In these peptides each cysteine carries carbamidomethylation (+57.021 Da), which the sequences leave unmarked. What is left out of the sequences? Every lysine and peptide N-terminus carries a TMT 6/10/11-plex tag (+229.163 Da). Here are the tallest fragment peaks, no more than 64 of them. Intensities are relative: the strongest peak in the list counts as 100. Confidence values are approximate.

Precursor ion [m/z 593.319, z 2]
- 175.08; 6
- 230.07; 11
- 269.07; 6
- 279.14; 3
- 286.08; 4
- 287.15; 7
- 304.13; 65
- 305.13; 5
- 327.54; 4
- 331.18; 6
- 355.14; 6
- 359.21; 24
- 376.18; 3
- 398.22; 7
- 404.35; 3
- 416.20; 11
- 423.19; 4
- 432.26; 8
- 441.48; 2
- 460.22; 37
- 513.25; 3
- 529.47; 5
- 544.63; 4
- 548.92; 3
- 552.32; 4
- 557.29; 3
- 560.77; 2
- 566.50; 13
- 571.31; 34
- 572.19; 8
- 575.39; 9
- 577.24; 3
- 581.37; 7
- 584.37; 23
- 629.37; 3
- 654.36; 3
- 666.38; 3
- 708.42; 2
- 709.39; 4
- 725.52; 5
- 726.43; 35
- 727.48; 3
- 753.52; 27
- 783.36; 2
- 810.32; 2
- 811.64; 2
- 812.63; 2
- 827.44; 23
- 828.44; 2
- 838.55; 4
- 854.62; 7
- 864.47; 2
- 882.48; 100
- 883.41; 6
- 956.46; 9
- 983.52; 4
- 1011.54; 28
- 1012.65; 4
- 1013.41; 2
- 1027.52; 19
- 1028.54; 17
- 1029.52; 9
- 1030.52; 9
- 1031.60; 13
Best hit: ETPPVEER
Match probability: 0.99
Modified residues: only the fixed ones; Chemical formula: C48[13C]4H85N12[15N]O18; Calculated mass: 1184.6240 Da; Share of listed intensity explained: 64%; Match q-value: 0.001; Protein match: Titin (Ttn, A2ASS6); Position in protein: 12624-12631; Measured neutral mass: 1184.623 Da; Order taken from the database: none
Matched peaks:
mz,ion
175.08,y1
286.08,y2-H2O
287.15,y2-NH3
304.13,y2
331.18,a1
359.21,b1
416.20,y3-NH3
432.26,a2
460.22,b2
529.47,a3
557.29,b3
584.37,precursor-H2O(2+)
629.37,y5
654.36,b4
708.42,y6-H2O
709.39,y6-NH3
726.43,y6
727.48,y6 isotope
753.52,b5
810.32,y7-NH3
827.44,y7
828.44,y7 isotope
864.47,b6-H2O
882.48,b6
883.41,b6 isotope
983.52,a7
1011.54,b7
1012.65,b7 isotope

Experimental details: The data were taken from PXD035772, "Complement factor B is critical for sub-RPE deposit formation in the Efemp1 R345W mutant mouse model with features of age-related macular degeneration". The sample was taken from Mus musculus. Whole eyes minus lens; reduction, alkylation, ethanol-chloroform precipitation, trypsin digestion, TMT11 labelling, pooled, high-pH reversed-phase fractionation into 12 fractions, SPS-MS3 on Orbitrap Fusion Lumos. Peptides were produced with trypsin as the protease. Fragment spectra were generated by CID and measured on Orbitrap Fusion Lumos. Low-resolution MS/MS; allow 0.5 m/z on fragment masses.